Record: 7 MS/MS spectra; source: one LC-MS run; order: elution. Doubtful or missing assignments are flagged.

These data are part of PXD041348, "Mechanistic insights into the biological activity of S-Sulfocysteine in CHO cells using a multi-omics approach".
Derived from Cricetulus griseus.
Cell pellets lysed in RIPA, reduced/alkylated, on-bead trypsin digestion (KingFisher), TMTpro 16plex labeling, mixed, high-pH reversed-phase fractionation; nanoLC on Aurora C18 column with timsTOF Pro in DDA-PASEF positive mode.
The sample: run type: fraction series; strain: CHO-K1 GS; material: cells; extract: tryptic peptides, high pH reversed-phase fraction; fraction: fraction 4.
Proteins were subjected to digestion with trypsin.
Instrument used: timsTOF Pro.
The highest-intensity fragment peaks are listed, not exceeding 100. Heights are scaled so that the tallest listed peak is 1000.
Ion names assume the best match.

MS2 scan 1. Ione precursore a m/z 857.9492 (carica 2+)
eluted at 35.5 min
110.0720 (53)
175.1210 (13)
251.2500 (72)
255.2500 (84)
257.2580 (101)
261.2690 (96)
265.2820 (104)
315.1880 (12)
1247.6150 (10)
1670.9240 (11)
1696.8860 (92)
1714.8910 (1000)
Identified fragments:
| m/z | ion |
|---|---|
| 175.1210 | y1 |
| 1247.6150 | y11 |
| 1714.8910 | prec |
| 110.0720 | imm H |
Call: (+304.21)-YHTINGHNAEVR - uncertain

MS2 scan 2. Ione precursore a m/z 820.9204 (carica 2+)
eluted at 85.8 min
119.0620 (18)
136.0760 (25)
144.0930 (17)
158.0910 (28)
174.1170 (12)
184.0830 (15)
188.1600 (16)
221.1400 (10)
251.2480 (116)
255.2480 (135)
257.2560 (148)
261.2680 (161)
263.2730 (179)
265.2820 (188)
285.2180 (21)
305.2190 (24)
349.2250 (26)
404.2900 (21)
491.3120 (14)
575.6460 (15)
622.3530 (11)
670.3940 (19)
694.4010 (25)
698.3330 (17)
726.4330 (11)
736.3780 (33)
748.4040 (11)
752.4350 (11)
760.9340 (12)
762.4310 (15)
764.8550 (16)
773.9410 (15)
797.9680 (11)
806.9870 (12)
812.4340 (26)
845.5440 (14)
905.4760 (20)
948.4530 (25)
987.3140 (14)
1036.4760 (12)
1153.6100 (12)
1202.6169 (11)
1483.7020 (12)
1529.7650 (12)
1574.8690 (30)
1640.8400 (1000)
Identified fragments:
| m/z | ion |
|---|---|
| 736.3780 | y7 |
| 948.4530 | y9 |
| 404.2900 | b1 |
| 491.3120 | b2 |
| 622.3530 | b3 |
| 905.4760 | b6 |
| 158.0910 | y1-17 |
| 1640.8400 | prec |
| 136.0760 | imm Y |
Call: (+304.21)-VSMAPDGNGGLYR - probable

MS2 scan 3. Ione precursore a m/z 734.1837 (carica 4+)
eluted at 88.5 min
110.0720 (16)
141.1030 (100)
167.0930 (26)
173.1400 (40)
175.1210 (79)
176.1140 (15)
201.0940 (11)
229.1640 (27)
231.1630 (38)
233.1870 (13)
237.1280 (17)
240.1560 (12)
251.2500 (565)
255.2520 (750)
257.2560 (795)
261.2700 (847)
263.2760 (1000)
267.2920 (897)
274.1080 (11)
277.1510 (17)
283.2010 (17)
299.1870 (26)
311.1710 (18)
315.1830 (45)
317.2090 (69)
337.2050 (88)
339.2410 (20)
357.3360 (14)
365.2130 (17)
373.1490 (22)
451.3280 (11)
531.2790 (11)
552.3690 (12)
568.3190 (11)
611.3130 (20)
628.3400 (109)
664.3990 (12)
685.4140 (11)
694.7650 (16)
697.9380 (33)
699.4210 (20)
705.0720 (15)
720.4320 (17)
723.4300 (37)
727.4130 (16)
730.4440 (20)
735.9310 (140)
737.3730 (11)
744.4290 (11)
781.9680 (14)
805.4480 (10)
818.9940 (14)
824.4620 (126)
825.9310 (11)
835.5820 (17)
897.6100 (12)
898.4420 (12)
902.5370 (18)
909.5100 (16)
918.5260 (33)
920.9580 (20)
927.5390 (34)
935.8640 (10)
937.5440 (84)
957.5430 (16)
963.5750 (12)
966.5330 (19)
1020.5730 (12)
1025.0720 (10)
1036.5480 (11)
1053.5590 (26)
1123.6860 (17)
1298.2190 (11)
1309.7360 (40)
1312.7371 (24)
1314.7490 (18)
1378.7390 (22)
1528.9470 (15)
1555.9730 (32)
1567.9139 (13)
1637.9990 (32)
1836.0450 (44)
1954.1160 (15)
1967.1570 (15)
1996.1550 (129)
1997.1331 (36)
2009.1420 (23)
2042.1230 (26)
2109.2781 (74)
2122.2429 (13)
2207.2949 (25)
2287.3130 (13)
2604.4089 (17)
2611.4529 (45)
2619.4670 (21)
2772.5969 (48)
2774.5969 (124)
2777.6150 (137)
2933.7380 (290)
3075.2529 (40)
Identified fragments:
| m/z | ion |
|---|---|
| 175.1210 | y1 |
| 531.2790 | y5 |
| 628.3400 | y6 |
| 727.4130 | y7 |
| 824.4620 | y8 |
| 937.5440 | y9 |
| 1378.7390 | y14 |
| 2009.1420 | y17 |
| 1123.6860 | b5 |
| 1555.9730 | b6 |
| 2207.2949 | b13 |
| 611.3130 | y6-17 |
| 897.6100 | a3 |
Call: (+304.21)-TSK(+304.21)PTK(+304.21)PAASDLPVPAEGVR - probable

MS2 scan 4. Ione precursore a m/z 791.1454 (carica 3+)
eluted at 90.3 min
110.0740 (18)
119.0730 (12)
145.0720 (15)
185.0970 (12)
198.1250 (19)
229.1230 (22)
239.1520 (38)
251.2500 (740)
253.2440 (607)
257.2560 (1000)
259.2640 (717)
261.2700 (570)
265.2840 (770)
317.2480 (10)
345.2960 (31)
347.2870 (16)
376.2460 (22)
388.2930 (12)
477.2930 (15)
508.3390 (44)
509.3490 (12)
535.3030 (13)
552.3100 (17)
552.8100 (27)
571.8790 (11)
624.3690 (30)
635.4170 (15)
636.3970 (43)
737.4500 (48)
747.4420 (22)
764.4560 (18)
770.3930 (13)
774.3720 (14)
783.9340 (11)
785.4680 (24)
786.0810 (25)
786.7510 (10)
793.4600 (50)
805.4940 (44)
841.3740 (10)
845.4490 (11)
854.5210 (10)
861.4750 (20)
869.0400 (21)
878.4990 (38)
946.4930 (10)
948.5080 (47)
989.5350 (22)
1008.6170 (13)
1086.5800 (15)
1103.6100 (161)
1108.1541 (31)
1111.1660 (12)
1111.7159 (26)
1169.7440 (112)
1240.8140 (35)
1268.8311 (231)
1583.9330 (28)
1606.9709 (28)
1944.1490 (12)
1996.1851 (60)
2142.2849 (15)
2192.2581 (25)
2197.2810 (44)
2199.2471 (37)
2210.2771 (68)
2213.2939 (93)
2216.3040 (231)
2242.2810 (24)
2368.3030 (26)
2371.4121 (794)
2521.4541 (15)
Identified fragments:
| m/z | ion |
|---|---|
| 508.3390 | y2 |
| 636.3970 | y3 |
| 764.4560 | y4 |
| 878.4990 | y5 |
| 1103.6100 | y7 |
| 552.3100 | y7^2+ |
| 1996.1851 | y12 |
| 376.2460 | b1 |
| 477.2930 | b2 |
| 624.3690 | b3 |
| 737.4500 | b4 |
| 1169.7440 | b5 |
| 1268.8311 | b6 |
| 747.4420 | y4-17 |
| 861.4750 | y5-17 |
| 989.5350 | y6-17 |
| 1086.5800 | y7-17 |
| 785.4680 | prec-17^3+ |
| 2371.4121 | prec |
Call: (+304.21)-ATFIK(+304.21)VPQNQQGK(+304.21) - probable

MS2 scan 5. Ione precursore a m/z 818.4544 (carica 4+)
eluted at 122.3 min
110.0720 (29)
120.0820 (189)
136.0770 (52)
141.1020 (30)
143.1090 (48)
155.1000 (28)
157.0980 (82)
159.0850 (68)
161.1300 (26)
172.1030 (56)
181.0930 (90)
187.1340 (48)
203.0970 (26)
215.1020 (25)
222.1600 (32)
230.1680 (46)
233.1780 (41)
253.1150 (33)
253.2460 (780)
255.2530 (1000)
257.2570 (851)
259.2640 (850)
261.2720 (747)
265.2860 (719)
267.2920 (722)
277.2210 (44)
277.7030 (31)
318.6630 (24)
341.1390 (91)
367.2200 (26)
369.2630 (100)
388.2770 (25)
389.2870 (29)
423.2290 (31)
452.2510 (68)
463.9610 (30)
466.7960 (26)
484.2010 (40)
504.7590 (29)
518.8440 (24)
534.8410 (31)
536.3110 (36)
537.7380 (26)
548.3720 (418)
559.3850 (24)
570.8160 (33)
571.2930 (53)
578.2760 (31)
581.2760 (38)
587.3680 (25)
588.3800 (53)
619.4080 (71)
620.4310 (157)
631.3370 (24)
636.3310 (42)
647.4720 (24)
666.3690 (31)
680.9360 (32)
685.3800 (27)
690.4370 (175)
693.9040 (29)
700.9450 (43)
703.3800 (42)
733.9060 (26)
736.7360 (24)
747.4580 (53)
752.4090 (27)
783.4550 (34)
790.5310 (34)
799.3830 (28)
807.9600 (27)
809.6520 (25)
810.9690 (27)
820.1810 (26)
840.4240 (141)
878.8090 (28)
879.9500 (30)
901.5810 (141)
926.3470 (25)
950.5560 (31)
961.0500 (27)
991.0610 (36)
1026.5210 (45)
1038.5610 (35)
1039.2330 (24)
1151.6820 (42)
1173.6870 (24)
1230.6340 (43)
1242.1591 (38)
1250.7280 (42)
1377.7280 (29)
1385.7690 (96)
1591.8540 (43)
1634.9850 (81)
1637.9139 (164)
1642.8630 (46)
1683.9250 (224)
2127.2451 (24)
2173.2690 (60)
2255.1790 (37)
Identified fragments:
| m/z | ion |
|---|---|
| 548.3720 | y2 |
| 619.4080 | y3 |
| 690.4370 | y4 |
| 452.2510 | b1 |
| 636.3310 | b3 |
| 840.4240 | b5 |
| 1026.5210 | b7 |
| 1683.9250 | b11 |
| 991.0610 | b14^2+ |
| 120.0820 | imm F |
Call: (+304.21)-M(+15.99)PSFGVSAPGK(+304.21)PTVDASLDVAAPK(+304.21) - probable

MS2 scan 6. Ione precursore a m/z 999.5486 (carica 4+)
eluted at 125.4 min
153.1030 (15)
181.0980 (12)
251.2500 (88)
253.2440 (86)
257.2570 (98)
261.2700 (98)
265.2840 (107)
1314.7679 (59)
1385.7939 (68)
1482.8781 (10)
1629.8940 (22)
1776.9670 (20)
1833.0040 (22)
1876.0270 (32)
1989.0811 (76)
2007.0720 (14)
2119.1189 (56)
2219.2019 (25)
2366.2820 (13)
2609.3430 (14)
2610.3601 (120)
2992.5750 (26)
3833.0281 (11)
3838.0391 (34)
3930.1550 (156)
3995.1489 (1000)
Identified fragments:
| m/z | ion |
|---|---|
| 1833.0040 | y10 |
| 1989.0811 | y12 |
| 2219.2019 | y14 |
| 2366.2820 | y15 |
| 2610.3601 | y17 |
| 1314.7679 | b10 |
| 1385.7939 | b11 |
| 1482.8781 | b12 |
| 1629.8940 | b13 |
| 1776.9670 | b14 |
| 1876.0270 | b15 |
| 2007.0720 | b16 |
| 3995.1489 | prec |
Call: (+304.21)-RVIISAPSADAPM(+15.99)FVMGVNQDK(+304.21)YDNSLK(+304.21) - probable

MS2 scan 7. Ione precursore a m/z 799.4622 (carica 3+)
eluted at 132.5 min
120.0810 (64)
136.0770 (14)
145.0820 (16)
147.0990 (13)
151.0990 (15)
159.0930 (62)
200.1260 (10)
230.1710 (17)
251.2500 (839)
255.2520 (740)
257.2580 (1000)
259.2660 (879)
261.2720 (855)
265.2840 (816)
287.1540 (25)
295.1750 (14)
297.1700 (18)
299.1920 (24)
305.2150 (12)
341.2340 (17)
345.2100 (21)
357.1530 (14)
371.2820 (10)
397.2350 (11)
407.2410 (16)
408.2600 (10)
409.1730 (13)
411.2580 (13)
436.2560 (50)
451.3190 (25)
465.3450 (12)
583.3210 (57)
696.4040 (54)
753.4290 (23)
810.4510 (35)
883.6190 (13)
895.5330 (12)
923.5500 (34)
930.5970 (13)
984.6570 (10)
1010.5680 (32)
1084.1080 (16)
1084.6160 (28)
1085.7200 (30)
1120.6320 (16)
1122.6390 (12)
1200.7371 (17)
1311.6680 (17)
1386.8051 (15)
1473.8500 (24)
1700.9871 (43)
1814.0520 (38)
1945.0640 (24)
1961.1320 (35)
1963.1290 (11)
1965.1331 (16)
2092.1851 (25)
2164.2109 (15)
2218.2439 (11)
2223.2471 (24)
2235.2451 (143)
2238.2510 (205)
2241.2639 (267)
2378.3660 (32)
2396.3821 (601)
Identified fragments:
| m/z | ion |
|---|---|
| 451.3190 | y1 |
| 883.6190 | y2 |
| 984.6570 | y3 |
| 1085.7200 | y4 |
| 1200.7371 | y5 |
| 1386.8051 | y6 |
| 1473.8500 | y7 |
| 1700.9871 | y10 |
| 1814.0520 | y11 |
| 1961.1320 | y12 |
| 436.2560 | b1 |
| 583.3210 | b2 |
| 696.4040 | b3 |
| 753.4290 | b4 |
| 810.4510 | b5 |
| 923.5500 | b6 |
| 1010.5680 | b7 |
| 1311.6680 | b9 |
| 408.2600 | a1 |
| 895.5330 | a6 |
| 2396.3821 | prec |
| 120.0810 | imm F |
| 159.0930 | imm W |
| 305.2150 | intact tag |
Call: (+304.21)-MFIGGLSWDTTK(+304.21)K(+304.21) - probable